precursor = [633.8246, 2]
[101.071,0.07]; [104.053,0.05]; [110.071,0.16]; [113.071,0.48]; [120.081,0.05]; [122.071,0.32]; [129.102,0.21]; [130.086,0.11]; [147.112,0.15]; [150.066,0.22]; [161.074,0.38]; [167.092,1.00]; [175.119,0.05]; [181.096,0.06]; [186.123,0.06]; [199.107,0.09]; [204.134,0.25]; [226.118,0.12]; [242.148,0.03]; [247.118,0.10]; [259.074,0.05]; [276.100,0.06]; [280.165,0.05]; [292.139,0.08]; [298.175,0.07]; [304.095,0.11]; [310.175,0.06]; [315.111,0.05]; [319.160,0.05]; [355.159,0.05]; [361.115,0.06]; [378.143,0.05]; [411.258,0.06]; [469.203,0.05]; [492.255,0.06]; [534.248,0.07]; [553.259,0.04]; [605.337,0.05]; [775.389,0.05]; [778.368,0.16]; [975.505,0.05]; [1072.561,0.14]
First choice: [Carbamidomethyl]-HPTVLQNTDGK
Probability correct: 45%
Lower-ranked matches: H[Carbamidomethyl]PTVLQNTDGK [45%]
The doubt is over which residue is modified.
Precursor neutral mass: 1265.635 Da
Assignments, taking the likeliest candidate:
[101.071,0.07] [imm Q]; [104.053,0.05] [?]; [110.071,0.16] [imm H]; [113.071,0.48] [?]; [120.081,0.05] [?]; [122.071,0.32] [?]; [129.102,0.21] [y1-H2O]; [130.086,0.11] [y1-NH3]; [147.112,0.15] [y1]; [150.066,0.22] [?]; [161.074,0.38] [?]; [167.092,1.00] [a1]; [175.119,0.05] [?]; [181.096,0.06] [internal-PT-H2O]; [186.123,0.06] [y2-H2O]; [199.107,0.09] [internal-PT]; [204.134,0.25] [y2]; [226.118,0.12] [?]; [242.148,0.03] [internal-LQ]; [247.118,0.10] [?]; [259.074,0.05] [?]; [276.100,0.06] [?]; [280.165,0.05] [internal-PTV-H2O]; [292.139,0.08] [b2]; [298.175,0.07] [internal-PTV]; [304.095,0.11] [?]; [310.175,0.06] [?]; [315.111,0.05] [?]; [319.160,0.05] [y3]; [355.159,0.05] [?]; [361.115,0.06] [?]; [378.143,0.05] [?]; [411.258,0.06] [internal-PTVL]; [469.203,0.05] [?]; [492.255,0.06] [b4]; [534.248,0.07] [y5]; [553.259,0.04] [?]; [605.337,0.05] [b5]; [775.389,0.05] [y7]; [778.368,0.16] [?]; [975.505,0.05] [y9]; [1072.561,0.14] [y10]

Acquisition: Sample origin: Rattus norvegicus. Recorded for this sample: method: nanoLC-MS/MS, data-dependent acquisition, label-free. The digestion used trypsin.